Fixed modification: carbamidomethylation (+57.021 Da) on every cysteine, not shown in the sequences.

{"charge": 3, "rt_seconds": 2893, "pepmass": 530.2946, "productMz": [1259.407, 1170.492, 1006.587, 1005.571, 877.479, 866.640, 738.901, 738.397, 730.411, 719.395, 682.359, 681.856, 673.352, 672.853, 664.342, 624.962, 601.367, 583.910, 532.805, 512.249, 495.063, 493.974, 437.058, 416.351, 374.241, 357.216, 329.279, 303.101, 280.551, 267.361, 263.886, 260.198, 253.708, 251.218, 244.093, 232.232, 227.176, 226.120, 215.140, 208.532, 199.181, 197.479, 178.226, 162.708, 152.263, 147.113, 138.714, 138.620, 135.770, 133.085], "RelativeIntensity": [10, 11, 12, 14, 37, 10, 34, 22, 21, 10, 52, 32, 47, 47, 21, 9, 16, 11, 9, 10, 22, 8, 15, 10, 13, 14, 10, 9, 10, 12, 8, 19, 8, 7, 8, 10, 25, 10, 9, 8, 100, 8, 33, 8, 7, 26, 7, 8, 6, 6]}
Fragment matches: 147.113 is y1 +K, 260.198 is y2 +L, 374.241 is y3 +N, 601.367 is y5 +NI, 730.411 is y6 +E, 877.479 is y7 +F, 1005.571 is y8 +K, 681.856 is y11++ +ENN, 738.397 is y12++ +I, 227.176 is b2 +LI, 357.216 is y3-NH3, 672.853 is y11-H2O++, 199.181 is a2, 244.093 is int(EN), 673.352 is y11-H2O++ 13C, 682.359 is y11++ 13C, 738.901 is y12++ 13C
Likeliest peptide: LIENNKFENINLK, high, 99%
Mods: none | Molecular formula: C71H117N19O22 | Calculated monoisotopic mass: 1587.8621 Da | Share of listed intensity explained: 60% | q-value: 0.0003 | Protein: P-type sodium-transporting ATPase4 (PBANKA_0610400, A0A509AJJ3) | Protein's organism: Plasmodium berghei | Measured neutral mass: 1587.862 Da | Order not shown by the fragments: E3-N5, N9-I10

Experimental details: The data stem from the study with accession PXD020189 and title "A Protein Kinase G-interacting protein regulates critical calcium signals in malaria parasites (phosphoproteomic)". The origin of the sample is Plasmodium berghei ANKA. Sample details: strain: ANKA. Peptides were produced with trypsin as the protease. Instrument | Orbitrap Fusion Lumos.